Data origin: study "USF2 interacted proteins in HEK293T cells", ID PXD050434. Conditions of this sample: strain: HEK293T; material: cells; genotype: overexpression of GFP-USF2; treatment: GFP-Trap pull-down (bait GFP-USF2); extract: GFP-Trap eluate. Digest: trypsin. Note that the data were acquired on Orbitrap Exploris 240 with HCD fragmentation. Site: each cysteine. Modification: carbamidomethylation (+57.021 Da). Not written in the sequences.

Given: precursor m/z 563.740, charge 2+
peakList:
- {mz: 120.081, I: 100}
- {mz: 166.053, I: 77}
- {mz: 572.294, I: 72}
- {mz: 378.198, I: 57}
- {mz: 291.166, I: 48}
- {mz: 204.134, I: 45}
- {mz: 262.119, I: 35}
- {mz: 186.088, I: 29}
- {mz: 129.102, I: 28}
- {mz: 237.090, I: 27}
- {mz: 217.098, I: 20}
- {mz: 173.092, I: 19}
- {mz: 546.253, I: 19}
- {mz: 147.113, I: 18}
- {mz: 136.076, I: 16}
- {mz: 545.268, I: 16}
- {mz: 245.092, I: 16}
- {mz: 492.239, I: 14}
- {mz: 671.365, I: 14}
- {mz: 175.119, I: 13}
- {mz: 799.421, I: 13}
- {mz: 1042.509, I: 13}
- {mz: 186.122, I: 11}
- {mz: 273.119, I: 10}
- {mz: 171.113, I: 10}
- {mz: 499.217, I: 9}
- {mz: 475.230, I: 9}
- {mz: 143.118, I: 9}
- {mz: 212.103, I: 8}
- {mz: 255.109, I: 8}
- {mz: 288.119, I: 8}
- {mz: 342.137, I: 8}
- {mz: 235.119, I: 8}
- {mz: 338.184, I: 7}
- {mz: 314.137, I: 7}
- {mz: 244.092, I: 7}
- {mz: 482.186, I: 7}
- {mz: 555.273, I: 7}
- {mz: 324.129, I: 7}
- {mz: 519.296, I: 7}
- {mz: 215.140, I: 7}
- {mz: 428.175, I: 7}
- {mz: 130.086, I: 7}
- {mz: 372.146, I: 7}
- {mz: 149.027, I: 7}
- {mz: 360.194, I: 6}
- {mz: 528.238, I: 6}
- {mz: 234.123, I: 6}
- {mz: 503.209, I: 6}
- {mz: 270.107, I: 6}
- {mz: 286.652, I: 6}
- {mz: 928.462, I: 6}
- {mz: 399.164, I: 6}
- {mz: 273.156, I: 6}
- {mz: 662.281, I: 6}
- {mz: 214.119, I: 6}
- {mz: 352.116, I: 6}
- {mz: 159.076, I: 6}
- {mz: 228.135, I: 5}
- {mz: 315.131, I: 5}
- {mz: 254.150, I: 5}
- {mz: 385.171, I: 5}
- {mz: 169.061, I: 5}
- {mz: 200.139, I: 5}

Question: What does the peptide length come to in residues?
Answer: The peptide is 10 residues long.

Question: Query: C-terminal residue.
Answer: M, that is, methionine.

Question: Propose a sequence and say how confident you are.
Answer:
1. NPTDAYLDAM(ox)	99%

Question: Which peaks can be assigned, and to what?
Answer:
ion	m/z
imm. Y	136.076
y1	166.053
y2-CH4SO	173.092
b2	212.103
y2	237.090
y3-CH4SO	288.119
y3	352.116
b4	428.175
b5-NH3	482.186
b5	499.217
b6	662.281